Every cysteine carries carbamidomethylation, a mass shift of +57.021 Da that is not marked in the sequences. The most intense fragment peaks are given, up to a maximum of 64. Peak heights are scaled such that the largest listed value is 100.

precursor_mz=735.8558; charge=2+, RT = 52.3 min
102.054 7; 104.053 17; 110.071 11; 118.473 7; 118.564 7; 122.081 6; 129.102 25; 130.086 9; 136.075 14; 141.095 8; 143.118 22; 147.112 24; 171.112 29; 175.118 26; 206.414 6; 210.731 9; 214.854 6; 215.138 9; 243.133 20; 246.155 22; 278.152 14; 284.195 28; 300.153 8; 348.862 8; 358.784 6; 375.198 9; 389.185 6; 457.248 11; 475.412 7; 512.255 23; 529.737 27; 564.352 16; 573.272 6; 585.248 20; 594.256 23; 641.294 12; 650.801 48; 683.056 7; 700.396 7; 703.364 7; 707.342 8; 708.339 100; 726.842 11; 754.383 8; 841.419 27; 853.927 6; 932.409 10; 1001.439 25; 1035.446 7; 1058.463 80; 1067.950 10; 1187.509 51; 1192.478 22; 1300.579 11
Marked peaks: imm. E = 102.054; imm. H = 110.071; a2+ = 143.118; b2+ = 171.112; y1+ = 175.118; LE-CO internal = 215.138; LE internal = 243.133; y2+ = 246.155; b3+ = 284.195; LEG internal = 300.153; y3+ = 375.198; y4+ = 512.255; y9++ = 529.737; y10-H2O++ = 585.248; y10++ = 594.256; y5+ = 641.294; y11++ = 650.801; y12++ = 707.342; parent-H2O++ = 726.842; y6+ = 754.383; y7+ = 841.419; y8+ = 1001.439; y9+ = 1058.463; y10+ = 1187.509; y11+ = 1300.579
Proposed sequence: GLLEGCSLEHEAR
Chance of being right: 99%
Elemental formula: C60H99N19O22S; Precursor mass error: +2.6 ppm; Bond coverage: 12 of 12; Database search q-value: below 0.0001; Observed mass: 1469.697 Da; Residues whose order the peaks leave open: none

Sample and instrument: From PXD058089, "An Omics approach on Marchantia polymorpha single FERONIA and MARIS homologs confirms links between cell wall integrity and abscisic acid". Sample source (organism): Marchantia polymorpha. Conditions of this sample: run type: fraction series; material: thallus with rhizoids; pooled conditions: Tak-1, Tak-2, Mpfer-1, Mpmri-1; extract: strong cation exchange fractionation; fraction: SCX fraction 8. The digest was prepared with trypsin. The fragmentation method was HCD, and the measurements were made on Q Exactive Plus.